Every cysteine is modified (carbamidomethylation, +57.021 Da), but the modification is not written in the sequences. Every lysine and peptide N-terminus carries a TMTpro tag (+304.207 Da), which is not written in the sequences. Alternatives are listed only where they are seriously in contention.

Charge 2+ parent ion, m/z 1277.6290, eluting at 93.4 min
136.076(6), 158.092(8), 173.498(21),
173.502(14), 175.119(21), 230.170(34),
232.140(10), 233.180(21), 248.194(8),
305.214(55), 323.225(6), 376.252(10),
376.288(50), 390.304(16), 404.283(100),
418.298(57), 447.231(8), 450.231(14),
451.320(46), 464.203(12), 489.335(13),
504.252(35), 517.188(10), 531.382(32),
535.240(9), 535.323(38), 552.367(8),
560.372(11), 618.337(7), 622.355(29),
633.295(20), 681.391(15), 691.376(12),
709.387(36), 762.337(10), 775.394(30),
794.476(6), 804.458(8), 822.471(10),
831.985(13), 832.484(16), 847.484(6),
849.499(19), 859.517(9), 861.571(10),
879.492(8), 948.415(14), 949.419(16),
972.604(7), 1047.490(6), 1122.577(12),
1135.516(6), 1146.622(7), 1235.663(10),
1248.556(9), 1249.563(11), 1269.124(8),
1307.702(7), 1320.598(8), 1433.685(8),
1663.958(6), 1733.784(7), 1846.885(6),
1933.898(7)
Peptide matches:
- VMSSIGNELANSVWEEGSQGR [99%]
Molecular formula: C101[13C]7H173N29[15N]2O38S | Error: -0.8 ppm | Cleavages seen: 17 of 20 | Precursor neutral mass: 2553.243 Da | Residues whose order the peaks leave open: N7-E8, N11-S12, S18-Q19
Matched peaks: 158.092 [y1-NH3], 175.119 [y1], 232.140 [y2], 305.214 [intact tag], 376.288 [a1], 404.283 [b1], 447.231 [y4], 504.252 [y5], 535.323 [b2], 622.355 [b3], 633.295 [y6], 681.391 [a4], 691.376 [b4-H2O], 709.387 [b4], 762.337 [y7], 794.476 [a5], 804.458 [b5-H2O], 822.471 [b5], 879.492 [b6], 948.415 [y8], 949.419 [y8 iso1], 1047.490 [y9], 1122.577 [b8], 1235.663 [b9], 1248.556 [y11], 1249.563 [y11 iso1], 1269.124 [parent-NH3^2]

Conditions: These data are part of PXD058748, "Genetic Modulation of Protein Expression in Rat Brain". Organism: Rattus norvegicus. Conditions of this sample: material: whole brain. Digestion of the proteins employed trypsin. Acquired on Orbitrap Fusion with HCD.